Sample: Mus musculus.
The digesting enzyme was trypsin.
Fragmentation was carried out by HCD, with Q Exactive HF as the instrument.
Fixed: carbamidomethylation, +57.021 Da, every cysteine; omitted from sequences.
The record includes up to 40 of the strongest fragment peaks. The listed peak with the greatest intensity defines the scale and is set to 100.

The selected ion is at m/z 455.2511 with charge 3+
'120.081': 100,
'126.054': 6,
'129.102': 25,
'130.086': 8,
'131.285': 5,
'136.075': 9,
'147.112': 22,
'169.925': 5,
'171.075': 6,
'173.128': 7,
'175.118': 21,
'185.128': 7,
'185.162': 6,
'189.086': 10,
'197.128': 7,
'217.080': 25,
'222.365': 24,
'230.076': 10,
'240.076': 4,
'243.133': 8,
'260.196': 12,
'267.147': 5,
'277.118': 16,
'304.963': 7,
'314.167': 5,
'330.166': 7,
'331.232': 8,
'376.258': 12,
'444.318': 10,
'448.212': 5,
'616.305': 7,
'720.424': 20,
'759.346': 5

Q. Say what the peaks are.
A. 147.112: y(1); 260.196: y(2); 331.232: y(3); 444.318: y(4); 720.424: y(6); 217.080: b(2); 330.166: b(3); 129.102: y(1)-H2O; 130.086: y(1)-NH3; 189.086: a(2); 185.128: int. IA; 243.133: int. EI; 277.118: int. FE; 314.167: int. EIA; 120.081: immonium F

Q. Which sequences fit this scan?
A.
1) SEISQVFEIALK (99%)

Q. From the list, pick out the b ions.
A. b2 and b3.

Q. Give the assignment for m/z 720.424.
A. m/z 720.424 = y(6); the last 6 residues (FEIALK), charge 1+.

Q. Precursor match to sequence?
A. The error is -5.9 ppm, given a calculated m/z of 455.2538.